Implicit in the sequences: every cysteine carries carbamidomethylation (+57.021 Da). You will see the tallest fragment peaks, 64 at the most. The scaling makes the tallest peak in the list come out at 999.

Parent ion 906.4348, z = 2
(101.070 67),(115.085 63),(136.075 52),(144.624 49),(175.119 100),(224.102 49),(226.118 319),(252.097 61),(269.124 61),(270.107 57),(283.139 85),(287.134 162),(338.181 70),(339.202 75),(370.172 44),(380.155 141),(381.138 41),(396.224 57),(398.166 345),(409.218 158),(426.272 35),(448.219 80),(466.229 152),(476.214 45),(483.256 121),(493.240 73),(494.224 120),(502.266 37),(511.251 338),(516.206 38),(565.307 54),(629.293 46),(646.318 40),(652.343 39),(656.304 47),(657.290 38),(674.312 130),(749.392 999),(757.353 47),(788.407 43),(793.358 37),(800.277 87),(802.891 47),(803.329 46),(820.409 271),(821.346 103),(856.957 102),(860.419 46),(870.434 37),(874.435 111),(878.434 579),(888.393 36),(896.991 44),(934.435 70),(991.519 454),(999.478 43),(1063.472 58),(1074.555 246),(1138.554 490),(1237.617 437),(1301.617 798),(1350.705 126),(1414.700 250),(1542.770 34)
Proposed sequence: DGPQLYM[+15.9949]IEPSGVAYR
Match confidence: high, 99%
Next best: nothing close
Mods: oxidation on M7; Chemical formula: C80H122N20O26S; From protein: Uncharacterized protein (MARPO_0202s0003, A0A2R6W0J1); Residues: 68-83; Order not shown by the fragments: D1-G2, G12-V13
Annotated peaks: {"Q immonium": 101.070, "Y immonium": 136.075, "y1": 175.119, "int(PQ)": 226.118, "b3-H2O": 252.097, "b3": 270.107, "int(GPQ)": 283.139, "y2": 338.181, "int(PQL)": 339.202, "a4": 370.172, "b4-H2O": 380.155, "b4-NH3": 381.138, "int(GPQL)": 396.224, "b4": 398.166, "y3": 409.218, "a5": 483.256, "b5-H2O": 493.240, "b5-NH3": 494.224, "int(PQLY)": 502.266, "b5": 511.251, "y5": 565.307, "a6": 646.318, "y6": 652.343, "b6-H2O": 656.304, "b6-NH3": 657.290, "b6": 674.312, "y7": 749.392, "b7-CH4SO": 757.353, "y14-CH4SO^2": 788.407, "a7": 793.358, "y14^2": 820.409, "b7": 821.346, "y8-H2O": 860.419, "b8-CH4SO": 870.434, "prec-CH4SO^2": 874.435, "y8": 878.434, "b8": 934.435, "y9": 991.519, "b9-CH4SO": 999.478, "b9": 1063.472, "y10-CH4SO": 1074.555, "y10": 1138.554, "y11-CH4SO": 1237.617, "y11": 1301.617, "y12-CH4SO": 1350.705, "y12": 1414.700, "y13": 1542.770}

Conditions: This one is from Marchantia polymorpha. Sample details: run type: fraction series; material: thallus with rhizoids; pooled conditions: Tak-1, Tak-2, Mpfer-1, Mpmri-1; extract: strong cation exchange fractionation; fraction: SCX fraction 5. The sample was digested using trypsin. Spectra were acquired by HCD fragmentation; the instrument was Q Exactive Plus.